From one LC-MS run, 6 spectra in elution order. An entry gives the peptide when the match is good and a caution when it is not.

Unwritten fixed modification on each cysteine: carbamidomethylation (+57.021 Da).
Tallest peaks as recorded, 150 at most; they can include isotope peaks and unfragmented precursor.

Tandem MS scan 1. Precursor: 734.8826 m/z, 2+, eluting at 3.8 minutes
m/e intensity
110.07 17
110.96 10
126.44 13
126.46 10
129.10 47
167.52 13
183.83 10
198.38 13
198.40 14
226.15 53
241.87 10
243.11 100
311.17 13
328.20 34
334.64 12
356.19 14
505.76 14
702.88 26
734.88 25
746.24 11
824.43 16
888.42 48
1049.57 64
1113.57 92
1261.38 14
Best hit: AGNIPKPTAM(+15.99)HSTK [uncertain, 60%] / another sequence or form [uncertain, 40%]
Assignments: 110.07 -> imm H, 129.10 -> y1-H2O, 226.15 -> internal PK, 243.11 -> b3, 328.20 -> a4, 356.19 -> b4, 702.88 -> precursor-CH4SO++, 734.88 -> precursor++, 824.43 -> y8-CH4SO, 888.42 -> y8, 1049.57 -> y10-CH4SO, 1113.57 -> y10

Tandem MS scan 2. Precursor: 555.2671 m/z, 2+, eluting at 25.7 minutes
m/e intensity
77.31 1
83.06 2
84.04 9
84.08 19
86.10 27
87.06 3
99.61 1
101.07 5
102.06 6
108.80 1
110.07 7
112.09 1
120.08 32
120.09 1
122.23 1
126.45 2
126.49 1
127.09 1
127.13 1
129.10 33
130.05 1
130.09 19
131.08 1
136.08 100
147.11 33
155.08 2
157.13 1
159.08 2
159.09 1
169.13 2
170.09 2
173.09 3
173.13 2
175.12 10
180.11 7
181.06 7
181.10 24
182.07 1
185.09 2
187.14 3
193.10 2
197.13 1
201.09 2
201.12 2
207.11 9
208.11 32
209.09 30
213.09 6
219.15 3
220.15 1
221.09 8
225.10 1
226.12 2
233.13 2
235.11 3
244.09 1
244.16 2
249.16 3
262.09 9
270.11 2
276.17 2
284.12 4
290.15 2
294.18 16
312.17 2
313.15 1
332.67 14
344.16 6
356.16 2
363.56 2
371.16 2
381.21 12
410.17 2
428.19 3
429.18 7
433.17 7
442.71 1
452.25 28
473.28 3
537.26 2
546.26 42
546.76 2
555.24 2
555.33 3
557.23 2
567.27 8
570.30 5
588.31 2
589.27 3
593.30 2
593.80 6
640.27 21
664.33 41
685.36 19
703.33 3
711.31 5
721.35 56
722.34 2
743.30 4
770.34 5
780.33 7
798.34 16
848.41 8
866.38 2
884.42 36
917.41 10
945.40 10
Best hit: QPYGPDASFK [secure, 99%]
Matched intensity: 73%; Bond coverage: 8 of 9; Protein: 5'-3' exoribonuclease 1 (SMACR_06532, A0A8S8ZW71); Organism: Sordaria macrospora; Stretches of unproven order: Q1-P2
Assignments: 84.04 -> imm Q-NH3, 84.08 -> imm K-NH3, 101.07 -> a1, 120.08 -> imm F, 127.09 -> internal GP-CO, 129.10 -> y1-H2O, 130.09 -> y1-NH3, 131.08 -> internal AS-CO, 136.08 -> imm Y, 147.11 -> y1, 155.08 -> internal GP, 159.08 -> internal AS, 185.09 -> internal PD-CO, 193.10 -> internal YG-CO, 207.11 -> internal SF-CO, 208.11 -> b2-H2O, 209.09 -> b2-NH3, 213.09 -> internal PD, 221.09 -> internal YG, 226.12 -> b2, 235.11 -> internal SF, 270.11 -> internal GPD, 276.17 -> y2-H2O, 284.12 -> internal PDA, 294.18 -> y2, 332.67 -> y6++, 371.16 -> internal PDAS, 381.21 -> y3, 428.19 -> b4-H2O, 429.18 -> b4-NH3, 433.17 -> internal YGPD, 442.71 -> y8++, 452.25 -> y4, 546.26 -> precursor-H2O++, 567.27 -> y5, 640.27 -> b6-H2O, 664.33 -> y6, 703.33 -> y7-H2O, 711.31 -> b7-H2O, 721.35 -> y7, 798.34 -> b8-H2O, 884.42 -> y8, 945.40 -> b9-H2O

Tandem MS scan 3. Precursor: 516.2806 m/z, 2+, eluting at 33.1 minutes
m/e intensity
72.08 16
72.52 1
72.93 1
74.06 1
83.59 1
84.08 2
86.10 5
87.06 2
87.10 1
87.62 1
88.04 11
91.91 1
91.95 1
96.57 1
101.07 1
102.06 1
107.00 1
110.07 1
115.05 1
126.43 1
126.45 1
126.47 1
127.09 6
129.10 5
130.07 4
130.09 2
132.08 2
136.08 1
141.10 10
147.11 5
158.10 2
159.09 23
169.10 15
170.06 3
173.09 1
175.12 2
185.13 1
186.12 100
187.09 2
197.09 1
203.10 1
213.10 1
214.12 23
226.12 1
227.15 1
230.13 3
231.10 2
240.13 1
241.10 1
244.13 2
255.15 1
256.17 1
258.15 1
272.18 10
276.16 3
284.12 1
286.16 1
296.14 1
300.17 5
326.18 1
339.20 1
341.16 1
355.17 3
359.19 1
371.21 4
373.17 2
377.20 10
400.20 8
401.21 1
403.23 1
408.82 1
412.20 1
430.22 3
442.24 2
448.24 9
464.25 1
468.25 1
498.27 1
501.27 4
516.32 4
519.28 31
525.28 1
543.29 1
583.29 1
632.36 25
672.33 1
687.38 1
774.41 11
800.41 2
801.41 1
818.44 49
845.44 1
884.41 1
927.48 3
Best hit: NVWIAATEK [secure, 99%]
Matched intensity: 75%; Bond coverage: 7 of 8; Protein: Tyrosine specific protein phosphatases domain-containing protein (SMACR_02700, A0A8S9A808); Organism: Sordaria macrospora; Stretches of unproven order: N1-V2
Assignments: 72.08 -> imm V, 74.06 -> imm T, 84.08 -> imm K-NH3, 86.10 -> imm L/I, 87.06 -> a1, 87.10 -> imm L/I iso1, 102.06 -> imm E, 129.10 -> y1-H2O, 130.09 -> y1-NH3, 147.11 -> y1, 159.09 -> imm W, 173.09 -> internal AT, 185.13 -> internal IA, 186.12 -> a2, 197.09 -> b2-NH3, 203.10 -> internal TE-CO, 214.12 -> b2, 226.12 -> internal AAT-H2O, 231.10 -> internal TE, 244.13 -> internal AAT, 256.17 -> internal IAA, 258.15 -> y2-H2O, 272.18 -> internal WI-CO, 276.16 -> y2, 286.16 -> internal VW, 300.17 -> internal WI, 359.19 -> y3-H2O, 371.21 -> internal WIA, 373.17 -> internal AATE, 377.20 -> y3, 400.20 -> b3, 401.21 -> y7-NH3++, 442.24 -> internal WIAA, 448.24 -> y4, 501.27 -> y5-H2O, 519.28 -> y5, 632.36 -> y6, 818.44 -> y7

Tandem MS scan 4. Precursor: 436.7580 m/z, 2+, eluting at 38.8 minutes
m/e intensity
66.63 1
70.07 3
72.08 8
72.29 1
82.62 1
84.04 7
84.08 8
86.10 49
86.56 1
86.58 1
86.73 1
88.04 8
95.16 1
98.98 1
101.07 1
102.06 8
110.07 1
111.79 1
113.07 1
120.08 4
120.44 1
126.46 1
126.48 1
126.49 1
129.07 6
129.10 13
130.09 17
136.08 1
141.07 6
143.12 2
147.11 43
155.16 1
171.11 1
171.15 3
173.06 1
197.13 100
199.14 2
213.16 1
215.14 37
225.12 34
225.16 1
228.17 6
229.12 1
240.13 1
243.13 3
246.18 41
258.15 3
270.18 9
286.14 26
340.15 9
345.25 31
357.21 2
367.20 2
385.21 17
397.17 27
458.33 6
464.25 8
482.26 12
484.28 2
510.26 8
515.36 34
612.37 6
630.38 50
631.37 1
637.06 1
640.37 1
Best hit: ELDGLVVK [secure, 99%]
Matched intensity: 76%; Bond coverage: 6 of 7; Protein: 2Fe-2S ferredoxin-type domain-containing protein (SMACR_08224, A0A8S8ZHX1); Organism: Sordaria macrospora; Stretches of unproven order: E1-L2
Assignments: 72.08 -> imm V, 84.04 -> imm E-H2O, 84.08 -> imm K-NH3, 86.10 -> imm L/I, 88.04 -> imm D, 102.06 -> a1, 129.10 -> y1-H2O, 130.09 -> y1-NH3, 143.12 -> internal GL-CO, 147.11 -> y1, 171.11 -> internal GL, 171.15 -> internal VV-CO, 173.06 -> internal DG, 199.14 -> internal VV, 213.16 -> internal LV, 215.14 -> a2, 225.12 -> b2-H2O, 228.17 -> y2-H2O, 229.12 -> internal LD, 243.13 -> b2, 246.18 -> y2, 270.18 -> internal GLV, 286.14 -> internal LDG, 340.15 -> b3-H2O, 345.25 -> y3, 385.21 -> internal DGLV, 397.17 -> b4-H2O, 458.33 -> y4, 510.26 -> b5-H2O, 515.36 -> y5, 612.37 -> y6-H2O, 630.38 -> y6

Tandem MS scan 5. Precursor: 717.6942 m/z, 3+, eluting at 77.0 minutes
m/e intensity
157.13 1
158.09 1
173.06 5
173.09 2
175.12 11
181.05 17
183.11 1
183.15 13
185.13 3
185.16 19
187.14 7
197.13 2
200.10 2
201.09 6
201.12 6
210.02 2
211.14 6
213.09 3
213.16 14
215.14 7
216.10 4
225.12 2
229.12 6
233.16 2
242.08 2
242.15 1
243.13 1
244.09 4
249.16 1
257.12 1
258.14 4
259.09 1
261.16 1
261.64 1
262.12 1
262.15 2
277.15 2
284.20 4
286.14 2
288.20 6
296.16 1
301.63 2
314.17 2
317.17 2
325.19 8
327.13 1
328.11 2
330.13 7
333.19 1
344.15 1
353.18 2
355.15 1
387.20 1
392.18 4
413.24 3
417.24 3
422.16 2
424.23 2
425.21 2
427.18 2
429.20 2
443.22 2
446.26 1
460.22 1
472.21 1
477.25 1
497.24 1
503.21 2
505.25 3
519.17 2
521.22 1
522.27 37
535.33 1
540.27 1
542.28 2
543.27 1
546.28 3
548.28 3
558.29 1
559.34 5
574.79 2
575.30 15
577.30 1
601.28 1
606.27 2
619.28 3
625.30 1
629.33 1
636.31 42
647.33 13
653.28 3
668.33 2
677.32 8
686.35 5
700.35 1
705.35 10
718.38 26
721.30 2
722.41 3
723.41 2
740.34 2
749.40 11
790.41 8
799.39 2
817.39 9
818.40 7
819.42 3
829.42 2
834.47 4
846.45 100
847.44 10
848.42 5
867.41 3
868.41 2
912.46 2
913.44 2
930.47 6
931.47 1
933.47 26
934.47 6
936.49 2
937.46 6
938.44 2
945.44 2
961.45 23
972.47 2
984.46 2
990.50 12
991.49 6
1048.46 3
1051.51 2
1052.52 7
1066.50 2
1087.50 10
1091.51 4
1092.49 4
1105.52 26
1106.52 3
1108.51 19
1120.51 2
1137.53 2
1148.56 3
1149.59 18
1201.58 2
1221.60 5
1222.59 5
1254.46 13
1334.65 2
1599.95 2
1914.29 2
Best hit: TLQQSQMIIFNEATEELR [secure, 99%]
Matched intensity: 17%; Bond coverage: 12 of 17; Protein: Activating signal cointegrator 1 complex subunit 3 (SMACR_00949, A0A8S8ZWT6); Organism: Sordaria macrospora; Stretches of unproven order: T1-L2, Q3-S5, N11-A13
Assignments: 158.09 -> y1-NH3, 175.12 -> y1, 187.14 -> a2, 197.13 -> b2-H2O, 215.14 -> b2, 288.20 -> y2, 325.19 -> b3-H2O, 417.24 -> y3, 540.27 -> b5-H2O, 546.28 -> y4, 558.29 -> b5, 629.33 -> y5-H2O, 647.33 -> y5, 668.33 -> b6-H2O, 686.35 -> b6, 700.35 -> y6-H2O, 799.39 -> b7-H2O, 817.39 -> b7, 912.46 -> b8-H2O, 913.44 -> b8-NH3, 930.47 -> b8, 931.47 -> b8 iso1, 961.45 -> y8, 1091.51 -> y9-NH3, 1108.51 -> y9, 1221.60 -> y10

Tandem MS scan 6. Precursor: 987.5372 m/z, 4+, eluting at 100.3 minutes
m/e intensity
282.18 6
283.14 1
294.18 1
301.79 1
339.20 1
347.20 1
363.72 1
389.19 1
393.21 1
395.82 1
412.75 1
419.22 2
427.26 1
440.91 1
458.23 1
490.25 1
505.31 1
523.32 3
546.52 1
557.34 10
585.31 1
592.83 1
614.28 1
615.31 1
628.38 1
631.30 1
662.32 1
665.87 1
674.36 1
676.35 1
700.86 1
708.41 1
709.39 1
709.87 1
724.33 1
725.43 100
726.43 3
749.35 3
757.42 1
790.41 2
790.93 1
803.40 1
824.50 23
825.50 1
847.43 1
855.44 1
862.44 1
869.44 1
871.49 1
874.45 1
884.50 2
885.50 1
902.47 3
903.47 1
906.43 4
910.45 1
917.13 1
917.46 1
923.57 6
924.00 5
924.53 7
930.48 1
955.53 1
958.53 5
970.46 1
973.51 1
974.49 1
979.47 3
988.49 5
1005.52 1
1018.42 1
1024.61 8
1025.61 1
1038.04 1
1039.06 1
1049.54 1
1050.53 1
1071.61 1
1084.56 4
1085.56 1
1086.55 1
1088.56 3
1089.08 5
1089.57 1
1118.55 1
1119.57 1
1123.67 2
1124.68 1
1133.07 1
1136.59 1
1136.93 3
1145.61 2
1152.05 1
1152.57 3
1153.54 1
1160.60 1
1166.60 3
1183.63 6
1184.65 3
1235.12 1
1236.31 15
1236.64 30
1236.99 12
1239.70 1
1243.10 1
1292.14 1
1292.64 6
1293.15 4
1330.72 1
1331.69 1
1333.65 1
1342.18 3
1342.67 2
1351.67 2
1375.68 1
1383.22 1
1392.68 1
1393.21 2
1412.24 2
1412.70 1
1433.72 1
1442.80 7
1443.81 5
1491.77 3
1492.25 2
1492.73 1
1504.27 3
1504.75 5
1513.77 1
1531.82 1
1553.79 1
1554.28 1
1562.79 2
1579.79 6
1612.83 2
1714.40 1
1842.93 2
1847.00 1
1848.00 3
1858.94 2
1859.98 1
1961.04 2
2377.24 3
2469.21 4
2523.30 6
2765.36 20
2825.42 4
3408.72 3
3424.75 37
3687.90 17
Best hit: IQPLAPGPHTLAEVFSLTNNPGLHGFDVTVVPAPLTAR [probable, 90%]
Matched intensity: 50%; Bond coverage: 17 of 37; Protein: Symplekin/Pta1 N-terminal domain-containing protein (SMACR_04624, A0A8S8ZZ07); Organism: Sordaria macrospora; Stretches of unproven order: I1-P3, L4-A5, P6-V14, F15-L17, P21-L23, G25-D27, P34-L35, T36-R38
Assignments: 282.18 -> internal PLA, 339.20 -> b3, 347.20 -> y3, 389.19 -> internal PGPH, 412.75 -> y8++, 505.31 -> b5-H2O, 523.32 -> b5, 557.34 -> y5, 628.38 -> y6, 708.41 -> y7-NH3, 725.43 -> y7, 726.43 -> y7 iso1, 757.42 -> b8-NH3, 824.50 -> y8, 825.50 -> y8 iso1, 923.57 -> y9, 924.00 -> y18++, 1024.61 -> y10, 1025.61 -> y10 iso1, 1038.04 -> y20++, 1088.56 -> y21++, 1119.57 -> b22-NH3++, 1123.67 -> y11, 1136.59 -> y22-NH3++, 1184.65 -> b23++, 1412.70 -> b27++, 1442.80 -> y14, 1443.81 -> y14 iso1, 1504.27 -> b29-NH3++, 1553.79 -> b30-NH3++, 1554.28 -> b30-NH3++ iso1, 1847.00 -> y18, 1961.04 -> y19, 2523.30 -> y24, 3424.75 -> y33, 3687.90 -> y36-H2O

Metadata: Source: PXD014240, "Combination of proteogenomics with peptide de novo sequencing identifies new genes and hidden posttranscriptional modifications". Derived from Sordaria macrospora. Recorded for this sample: strain: R19027 (wild type); genotype: wild type; genome: PRJNA391581; material: mycelium; time: 7 days; medium: BMM liquid medium; method: trypsin digestion, pH 8. The sample was digested using trypsin.